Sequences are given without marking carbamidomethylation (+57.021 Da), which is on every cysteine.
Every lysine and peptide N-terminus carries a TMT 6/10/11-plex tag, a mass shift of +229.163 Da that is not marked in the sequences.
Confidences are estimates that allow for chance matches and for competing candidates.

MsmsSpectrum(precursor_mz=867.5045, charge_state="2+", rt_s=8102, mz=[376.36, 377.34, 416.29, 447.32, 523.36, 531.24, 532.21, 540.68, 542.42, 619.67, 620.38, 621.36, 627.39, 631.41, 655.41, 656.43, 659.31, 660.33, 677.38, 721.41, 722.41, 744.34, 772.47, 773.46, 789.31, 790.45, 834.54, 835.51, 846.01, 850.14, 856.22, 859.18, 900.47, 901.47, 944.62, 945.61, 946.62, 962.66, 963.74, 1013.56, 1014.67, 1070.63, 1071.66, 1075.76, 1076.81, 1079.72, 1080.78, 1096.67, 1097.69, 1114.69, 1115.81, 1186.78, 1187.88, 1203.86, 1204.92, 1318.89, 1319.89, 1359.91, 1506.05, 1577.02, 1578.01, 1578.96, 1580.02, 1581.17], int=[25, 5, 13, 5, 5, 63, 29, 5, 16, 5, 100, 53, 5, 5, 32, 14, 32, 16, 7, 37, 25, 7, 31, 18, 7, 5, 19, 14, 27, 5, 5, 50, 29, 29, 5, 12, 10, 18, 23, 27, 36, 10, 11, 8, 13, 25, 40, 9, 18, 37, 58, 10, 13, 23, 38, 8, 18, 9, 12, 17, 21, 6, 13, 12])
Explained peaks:
376.36  y1
377.34  y1 isotope
416.29  b1
523.36  y2
531.24  b2
532.21  b2 isotope
620.38  y3
621.36  y3 isotope
631.41  a3
659.31  b3
660.33  b3 isotope
721.41  y4
744.34  a4
772.47  b4
773.46  b4 isotope
834.54  y5
900.47  b5
944.62  y6-H2O
945.61  y6-NH3
962.66  y6
1013.56  b6
1075.76  y7
1096.67  b7-H2O
1114.69  b7
1186.78  y8-NH3
1203.86  y8
1318.89  y9
Sequences that fit:
1) WDQIQLTPFK [99%]
Modified residues: only the fixed ones
Chemical formula: C77[13C]8H130N16[15N]2O20
Mass error: +1.5 ppm
Explained intensity: 49%
Bonds covered: 9 of 9
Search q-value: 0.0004
Source protein: RNA helicase (PAPYR_3459, A0ABQ8UQV3)
Position in protein: 116-125
Protein's organism: Paratrimastix pyriformis
Measured neutral mass: 1732.994 Da

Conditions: Sample: Paratrimastix pyriformis. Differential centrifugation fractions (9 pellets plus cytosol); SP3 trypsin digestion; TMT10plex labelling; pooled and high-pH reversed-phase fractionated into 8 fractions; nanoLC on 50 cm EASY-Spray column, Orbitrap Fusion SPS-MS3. Experimental condition: material: cells; tmt channels: differential centrifugation subcellular fractions (LOPIT). The sample was digested using trypsin. Instrument and fragmentation method: Orbitrap Fusion, CID. Fragment masses are of low resolution, good to about 0.5 m/z.